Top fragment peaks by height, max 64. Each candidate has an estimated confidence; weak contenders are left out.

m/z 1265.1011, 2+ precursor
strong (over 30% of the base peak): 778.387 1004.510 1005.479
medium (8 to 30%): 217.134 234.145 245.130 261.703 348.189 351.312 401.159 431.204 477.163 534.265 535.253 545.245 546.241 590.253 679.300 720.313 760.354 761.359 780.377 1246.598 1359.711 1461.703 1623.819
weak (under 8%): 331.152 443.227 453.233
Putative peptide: AVDDYTLQYTLNQPEPFWNSK
Probability: 90%
Formula: C116H165N27O37; Theoretical neutral mass: 2528.1860 Da; Mass error: +0.7 ppm; Intensity explained: 49%; Bond coverage: 6 of 20; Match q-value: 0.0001; From protein: Oligopeptide-binding protein AmiA (amiA, P18791); Species: Streptococcus pneumoniae; Precursor neutral mass: 2528.188 Da; Order not fixed by the main ion series: A1-D4, Y5-L11, N12-E15, P16-F17, S20-K21
Fragment matches: {"234.145": "y2", "348.189": "y3", "534.265": "y4", "778.387": "y6", "1246.598": "y10", "401.159": "b4", "761.359": "y6-NH3", "760.354": "b7-H2O", "217.134": "internal-PF-CO", "245.130": "internal-PF"}

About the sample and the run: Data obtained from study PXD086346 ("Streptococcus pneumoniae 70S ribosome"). Taxonomy: Streptococcus pneumoniae TIGR4. Experimental condition: strain: TIGR4; material: purified 70S ribosome; extract: in-gel trypsin digest, three gel slices. Protease: trypsin. Acquired on Q Exactive HF.